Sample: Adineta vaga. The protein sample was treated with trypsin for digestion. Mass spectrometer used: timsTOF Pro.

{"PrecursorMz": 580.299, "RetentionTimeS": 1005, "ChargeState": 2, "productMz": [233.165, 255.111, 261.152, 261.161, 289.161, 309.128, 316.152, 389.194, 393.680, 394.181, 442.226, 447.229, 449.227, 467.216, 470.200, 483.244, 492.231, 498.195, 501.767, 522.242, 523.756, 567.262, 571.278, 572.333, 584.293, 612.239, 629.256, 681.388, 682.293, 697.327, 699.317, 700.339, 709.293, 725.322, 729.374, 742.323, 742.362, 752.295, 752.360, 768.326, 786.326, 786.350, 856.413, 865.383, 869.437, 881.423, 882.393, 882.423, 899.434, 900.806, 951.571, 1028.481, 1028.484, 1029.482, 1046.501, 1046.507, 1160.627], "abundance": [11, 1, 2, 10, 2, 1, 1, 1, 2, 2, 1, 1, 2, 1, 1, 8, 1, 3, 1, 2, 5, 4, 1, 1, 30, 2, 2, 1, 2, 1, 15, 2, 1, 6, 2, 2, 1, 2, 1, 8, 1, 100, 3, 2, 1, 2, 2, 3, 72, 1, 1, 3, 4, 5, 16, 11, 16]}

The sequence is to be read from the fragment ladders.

The precursor m/z of 580.299 at charge 2+ translates to a neutral mass of 1158.583 Da.

y series (read from the C-terminus; start 19.018, water plus a proton):
y2 289.161: +270.143 = a gap that could be N + R
y4 483.244: +194.083 = a gap that could be G + H
y5 584.293: +101.049 = T
y6 699.317: +115.024 = D
y7 786.350: +87.033 = S
y8 899.434: +113.084 = L/I
y9 1046.501: +147.067 = F
Final y -> MH+: 113.09 = L/I

Together the steps give LFLSDT[194.083 Da][270.143 Da], with each open stretch written as its mass. I and L are not distinguished.

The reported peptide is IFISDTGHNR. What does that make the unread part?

Gap 194.083 -> GH (194.080)
Gap 270.143 -> NR (270.144)
Total: 1158.578 Da calculated, 1158.583 Da from the precursor.

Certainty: almost certain
Fragment annotation:
y2: 289.161
y4: 483.244
y5: 584.293
y6: 699.317
y7: 786.350
y7²⁺: 393.680
y8: 899.434
y9: 1046.501
y9²⁺: 523.756
b2: 261.161
y5-NH3: 567.262
y6-NH3: 682.293
y8-H2O: 881.423
y9-H2O: 1028.484
y9-NH3: 1029.482
a2: 233.165
ISD internal: 316.152